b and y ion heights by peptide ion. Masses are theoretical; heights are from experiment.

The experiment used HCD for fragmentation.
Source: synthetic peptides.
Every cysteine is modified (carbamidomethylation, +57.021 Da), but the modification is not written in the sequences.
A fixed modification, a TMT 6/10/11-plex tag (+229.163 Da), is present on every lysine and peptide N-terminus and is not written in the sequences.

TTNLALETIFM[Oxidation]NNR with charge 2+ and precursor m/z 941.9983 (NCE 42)
mass_to_charge=175.119 | height=52.0 | assignment=y1
mass_to_charge=289.162 | height=15.0 | assignment=y2
mass_to_charge=331.218 | height=57.0 | assignment=b1
mass_to_charge=403.205 | height=24.0 | assignment=y3
mass_to_charge=432.266 | height=35.0 | assignment=b2
mass_to_charge=546.308 | height=100.0 | assignment=b3
mass_to_charge=659.393 | height=71.0 | assignment=b4
mass_to_charge=730.430 | height=97.0 | assignment=b5
mass_to_charge=843.514 | height=33.0 | assignment=b6
mass_to_charge=972.556 | height=29.0 | assignment=b7
mass_to_charge=1073.604 | height=16.0 | assignment=b8
mass_to_charge=1186.688 | height=2.0 | assignment=b9

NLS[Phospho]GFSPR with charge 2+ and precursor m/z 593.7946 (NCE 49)
mass_to_charge=175.119 | height=73.0 | assignment=y1
mass_to_charge=272.172 | height=66.0 | assignment=y2
mass_to_charge=344.213 | height=100.0 | assignment=b1
mass_to_charge=359.204 | height=26.0 | assignment=y3
mass_to_charge=457.297 | height=25.0 | assignment=b2
mass_to_charge=506.272 | height=7.0 | assignment=y4
mass_to_charge=563.294 | height=15.0 | assignment=y5

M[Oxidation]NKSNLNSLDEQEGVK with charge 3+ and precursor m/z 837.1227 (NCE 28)
mass_to_charge=376.276 | height=58.3 | assignment=y1
mass_to_charge=475.344 | height=16.7 | assignment=y2
mass_to_charge=532.366 | height=58.3 | assignment=y3
mass_to_charge=581.836 | height=16.7 | assignment=b6++
mass_to_charge=638.858 | height=41.7 | assignment=b7++
mass_to_charge=661.408 | height=50.0 | assignment=y4
mass_to_charge=682.374 | height=41.7 | assignment=b8++
mass_to_charge=738.916 | height=41.7 | assignment=b9++
mass_to_charge=789.467 | height=25.0 | assignment=y5
mass_to_charge=796.429 | height=100.0 | assignment=b10++
mass_to_charge=860.951 | height=50.0 | assignment=b11++
mass_to_charge=918.509 | height=50.0 | assignment=y6
mass_to_charge=924.980 | height=16.7 | assignment=b12++
mass_to_charge=989.501 | height=41.7 | assignment=b13++
mass_to_charge=1018.012 | height=16.7 | assignment=b14++
mass_to_charge=1033.536 | height=25.0 | assignment=y7
mass_to_charge=1067.546 | height=41.7 | assignment=b15++
mass_to_charge=1233.652 | height=16.7 | assignment=y9

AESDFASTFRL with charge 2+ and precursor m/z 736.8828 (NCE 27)
mass_to_charge=288.203 | height=3.0 | assignment=y2
mass_to_charge=301.207 | height=21.0 | assignment=b1
mass_to_charge=430.250 | height=24.0 | assignment=b2
mass_to_charge=435.271 | height=3.0 | assignment=y3
mass_to_charge=623.351 | height=4.0 | assignment=y5
mass_to_charge=632.309 | height=100.0 | assignment=b4
mass_to_charge=671.335 | height=48.0 | assignment=b10++
mass_to_charge=694.388 | height=6.0 | assignment=y6
mass_to_charge=779.377 | height=10.0 | assignment=b5
mass_to_charge=841.457 | height=72.0 | assignment=y7
mass_to_charge=850.414 | height=15.0 | assignment=b6
mass_to_charge=937.446 | height=8.0 | assignment=b7
mass_to_charge=956.484 | height=3.0 | assignment=y8
mass_to_charge=1038.494 | height=9.0 | assignment=b8
mass_to_charge=1043.516 | height=11.0 | assignment=y9
mass_to_charge=1172.558 | height=8.0 | assignment=y10

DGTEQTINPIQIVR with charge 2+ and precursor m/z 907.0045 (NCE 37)
mass_to_charge=175.119 | height=66.0 | assignment=y1
mass_to_charge=274.187 | height=13.0 | assignment=y2
mass_to_charge=345.197 | height=64.0 | assignment=b1
mass_to_charge=387.271 | height=12.0 | assignment=y3
mass_to_charge=402.219 | height=21.0 | assignment=b2
mass_to_charge=503.266 | height=28.0 | assignment=b3
mass_to_charge=515.330 | height=17.0 | assignment=y4
mass_to_charge=628.414 | height=4.0 | assignment=y5
mass_to_charge=632.309 | height=52.0 | assignment=b4
mass_to_charge=725.467 | height=54.0 | assignment=y6
mass_to_charge=760.367 | height=52.0 | assignment=b5
mass_to_charge=839.510 | height=39.0 | assignment=y7
mass_to_charge=861.415 | height=72.0 | assignment=b6
mass_to_charge=952.594 | height=25.0 | assignment=y8
mass_to_charge=974.499 | height=45.0 | assignment=b7
mass_to_charge=1053.641 | height=29.0 | assignment=y9
mass_to_charge=1088.542 | height=100.0 | assignment=b8
mass_to_charge=1181.700 | height=36.0 | assignment=y10
mass_to_charge=1185.595 | height=7.0 | assignment=b9
mass_to_charge=1298.679 | height=12.0 | assignment=b10
mass_to_charge=1310.743 | height=18.0 | assignment=y11
mass_to_charge=1411.790 | height=8.0 | assignment=y12
mass_to_charge=1426.738 | height=9.0 | assignment=b11
mass_to_charge=1468.812 | height=66.0 | assignment=y13
mass_to_charge=1539.822 | height=4.0 | assignment=b12
mass_to_charge=1638.890 | height=14.0 | assignment=b13

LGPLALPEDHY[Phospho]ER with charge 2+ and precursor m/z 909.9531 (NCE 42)
mass_to_charge=175.119 | height=40.0 | assignment=y1
mass_to_charge=304.162 | height=10.0 | assignment=y2
mass_to_charge=343.254 | height=54.0 | assignment=b1
mass_to_charge=400.276 | height=42.0 | assignment=b2
mass_to_charge=497.328 | height=7.0 | assignment=b3
mass_to_charge=547.191 | height=9.0 | assignment=y3
mass_to_charge=610.413 | height=39.0 | assignment=b4
mass_to_charge=681.450 | height=58.0 | assignment=b5
mass_to_charge=684.250 | height=100.0 | assignment=y4
mass_to_charge=794.534 | height=23.0 | assignment=b6
mass_to_charge=799.277 | height=13.0 | assignment=y5
mass_to_charge=1025.372 | height=24.0 | assignment=y7
mass_to_charge=1135.656 | height=12.0 | assignment=b9
mass_to_charge=1138.456 | height=5.0 | assignment=y8
mass_to_charge=1209.494 | height=4.0 | assignment=y9
mass_to_charge=1419.630 | height=3.0 | assignment=y11
mass_to_charge=1476.652 | height=3.0 | assignment=y12